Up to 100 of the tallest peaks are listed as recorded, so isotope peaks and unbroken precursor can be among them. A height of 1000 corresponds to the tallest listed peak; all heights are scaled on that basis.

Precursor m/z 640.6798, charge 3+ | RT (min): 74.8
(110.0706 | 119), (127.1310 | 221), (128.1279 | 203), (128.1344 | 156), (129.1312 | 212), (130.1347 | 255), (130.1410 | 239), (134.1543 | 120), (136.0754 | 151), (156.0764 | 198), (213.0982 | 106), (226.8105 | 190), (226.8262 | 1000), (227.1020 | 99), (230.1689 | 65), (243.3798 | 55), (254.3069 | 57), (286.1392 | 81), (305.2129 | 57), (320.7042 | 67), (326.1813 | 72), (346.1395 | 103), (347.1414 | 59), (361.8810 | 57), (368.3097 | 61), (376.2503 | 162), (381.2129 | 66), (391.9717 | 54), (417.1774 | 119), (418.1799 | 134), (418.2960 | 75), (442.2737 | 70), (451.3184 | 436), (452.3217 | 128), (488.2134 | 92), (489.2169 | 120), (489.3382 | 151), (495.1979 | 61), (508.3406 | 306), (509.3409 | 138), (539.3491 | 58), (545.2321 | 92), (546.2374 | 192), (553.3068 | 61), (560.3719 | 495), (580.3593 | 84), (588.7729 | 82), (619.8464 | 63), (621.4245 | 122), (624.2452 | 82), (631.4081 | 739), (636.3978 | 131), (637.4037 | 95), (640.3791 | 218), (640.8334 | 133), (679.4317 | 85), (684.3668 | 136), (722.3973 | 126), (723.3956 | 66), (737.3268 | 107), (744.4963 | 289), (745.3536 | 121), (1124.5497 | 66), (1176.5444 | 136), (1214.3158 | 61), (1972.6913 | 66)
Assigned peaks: y1 +H (156.0764), y2 +G (213.0982), y3 +I (326.1813), y5 +LN (553.3068), y10 (1176.5444), y10(2+) (588.7729), b1 +[TMTpro]-A (376.2503), b2 +I (489.3382), b3 +A (560.3719), b4 +A (631.4081), b5 +I (744.4963), b9(2+) (619.8464), b10(2+) +E (684.3668), int. PEMH (495.1979), int. PEMHE (624.2452), int. PEMHEL (737.3268), imm. H (110.0706), intact tag (305.2129), reporter (127.1310), reporter (128.1279), reporter (128.1344), reporter (129.1312), reporter (130.1347), reporter (130.1410), reporter (134.1543)
Putative peptide: [TMTpro]-AIAAIPEMHELNIGH
Est. probability: 0.50
Other candidates: [TMTpro]-AIAALPEMHELNIGH 0.50
Mass alone cannot separate the I and L versions.

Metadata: Enzymatic digestion was performed using trypsin. Spectra from Orbitrap Fusion Lumos.